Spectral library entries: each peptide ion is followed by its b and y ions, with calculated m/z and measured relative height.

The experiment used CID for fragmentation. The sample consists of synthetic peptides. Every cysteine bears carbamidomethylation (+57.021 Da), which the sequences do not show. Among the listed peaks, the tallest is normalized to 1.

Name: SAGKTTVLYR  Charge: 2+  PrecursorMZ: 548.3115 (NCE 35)
175.119: 0.06 = y1
216.098: 0.02 = b3
326.195: 0.06 = y5(2+)
338.182: 0.11 = y2
344.193: 0.12 = b4
440.766: 0.11 = y7(2+)
445.241: 0.12 = b5
451.266: 0.20 = y3
461.256: 0.04 = b9(2+)
469.277: 0.37 = y8(2+)
504.795: 0.13 = y9(2+)
645.357: 0.05 = b7
651.382: 0.47 = y5
752.430: 1.00 = y6
758.441: 0.05 = b8
880.525: 0.03 = y7
921.504: 0.07 = b9
937.547: 0.10 = y8

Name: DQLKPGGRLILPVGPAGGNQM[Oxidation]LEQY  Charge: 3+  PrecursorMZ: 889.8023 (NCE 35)
310.140: 0.04 = y2
357.177: 0.08 = b3
426.738: 0.02 = b8(2+)
439.182: 0.02 = y3
483.280: 0.03 = b9(2+)
485.272: 0.02 = b4
539.822: 0.18 = b10(2+)
552.266: 0.02 = y4
582.325: 0.05 = b5
596.364: 0.63 = b11(2+)
644.890: 0.04 = b12(2+)
694.425: 0.63 = b13(2+)
699.302: 0.03 = y5
722.935: 0.20 = b14(2+)
771.462: 0.03 = b15(2+)
806.980: 0.42 = b16(2+)
827.360: 0.04 = y6
835.491: 0.26 = b17(2+)
864.002: 0.03 = b18(2+)
921.023: 0.13 = b19(2+)
941.403: 0.02 = y7
985.053: 0.18 = b20(2+)
986.520: 0.03 = y18(2+)
998.425: 0.03 = y8
1043.541: 0.02 = y20(2+)
1055.446: 0.11 = y9
1058.570: 0.32 = b21(2+)
1078.637: 0.01 = b10
1092.068: 0.46 = y21(2+)
1115.112: 0.56 = b22(2+)
1126.483: 0.01 = y10
1156.115: 0.12 = y22(2+)
1179.634: 1.00 = b23(2+)
1191.721: 0.03 = b11
1212.657: 0.08 = y23(2+)
1223.536: 0.07 = y11
1243.663: 0.16 = b24(2+)
1280.558: 0.33 = y12
1476.679: 0.37 = y14
1589.763: 0.08 = y15

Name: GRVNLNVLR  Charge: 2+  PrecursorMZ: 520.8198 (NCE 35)
175.119: 0.72 = y1
214.130: 0.26 = b2
270.666: 0.15 = b5(2+)
288.203: 0.21 = y2
313.198: 0.05 = b3
327.688: 0.08 = b6(2+)
364.724: 0.05 = y6(2+)
377.222: 0.15 = b7(2+)
387.271: 0.15 = y3
414.259: 0.13 = y7(2+)
427.241: 0.15 = b4
433.764: 0.13 = b8(2+)
492.309: 0.26 = y8(2+)
501.314: 0.62 = y4
540.325: 0.15 = b5
614.398: 0.46 = y5
654.368: 0.36 = b6
728.441: 0.59 = y6
753.437: 0.69 = b7
827.510: 0.79 = y7
866.521: 1.00 = b8

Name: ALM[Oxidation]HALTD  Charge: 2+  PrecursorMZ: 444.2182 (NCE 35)
134.045: 0.09 = y1
185.128: 0.07 = b2
235.092: 0.64 = y2
327.176: 0.03 = b6(2+)
332.164: 0.02 = b3
348.177: 0.03 = y3
352.158: 0.07 = y6(2+)
377.699: 0.76 = b7(2+)
408.700: 0.05 = y7(2+)
419.214: 0.01 = y4
469.223: 0.03 = b4
540.260: 0.09 = b5
556.273: 0.03 = y5
653.344: 1.00 = b6
703.308: 0.21 = y6
754.392: 0.37 = b7